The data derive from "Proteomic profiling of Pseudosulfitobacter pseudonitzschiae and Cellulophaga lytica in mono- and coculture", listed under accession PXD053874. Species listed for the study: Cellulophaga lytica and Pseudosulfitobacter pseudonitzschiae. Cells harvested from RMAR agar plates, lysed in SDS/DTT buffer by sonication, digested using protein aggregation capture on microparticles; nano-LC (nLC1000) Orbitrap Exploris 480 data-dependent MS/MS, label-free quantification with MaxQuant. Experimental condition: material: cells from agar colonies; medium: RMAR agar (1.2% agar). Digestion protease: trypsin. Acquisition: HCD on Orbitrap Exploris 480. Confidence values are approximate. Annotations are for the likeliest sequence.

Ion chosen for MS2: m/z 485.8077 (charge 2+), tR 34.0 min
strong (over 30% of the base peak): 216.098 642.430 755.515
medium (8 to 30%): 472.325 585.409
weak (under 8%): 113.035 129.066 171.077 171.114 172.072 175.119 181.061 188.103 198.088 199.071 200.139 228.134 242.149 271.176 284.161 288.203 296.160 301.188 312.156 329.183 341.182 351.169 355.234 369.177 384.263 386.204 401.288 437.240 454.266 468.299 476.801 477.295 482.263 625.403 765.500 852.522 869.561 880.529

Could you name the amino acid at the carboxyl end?
R, that is, arginine.

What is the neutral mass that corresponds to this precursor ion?
A neutral mass of 969.601 Da follows from (m/z − 1.00728) × 2.

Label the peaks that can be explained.
175.119 [y1 +R]; 288.203 [y2 +L]; 401.288 [y3 +L]; 472.325 [y4 +A]; 585.409 [y5 +L]; 642.430 [y6 +G]; 755.515 [y7 +I]; 869.561 [y8 +N]; 216.098 [b2 +TN]; 329.183 [b3 +I]; 386.204 [b4 +G]; 271.176 [y2-NH3]; 384.263 [y3-NH3]; 625.403 [y6-NH3]; 198.088 [b2-H2O]; 199.071 [b2-NH3]; 312.156 [b3-NH3]; 369.177 [b4-NH3]; 482.263 [b5-NH3]; 188.103 [a2]; 301.188 [a3]; 476.801 [precursor-H2O^2]; 477.295 [precursor-NH3^2]; 171.114 [IG internal]; 200.139 [NI-CO internal]; 228.134 [NI internal]; 242.149 [GLA internal]; 355.234 [IGLA internal]

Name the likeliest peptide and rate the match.
#1 TNIGLALLR	99%

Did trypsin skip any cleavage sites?
Missed sites: 0.

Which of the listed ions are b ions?
b2, b3 and b4.

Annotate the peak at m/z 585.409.
m/z 585.409 = y5; the last 5 residues (LALLR), charge 1+.

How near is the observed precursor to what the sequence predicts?
The error is +3.8 ppm, given a calculated m/z of 485.8058.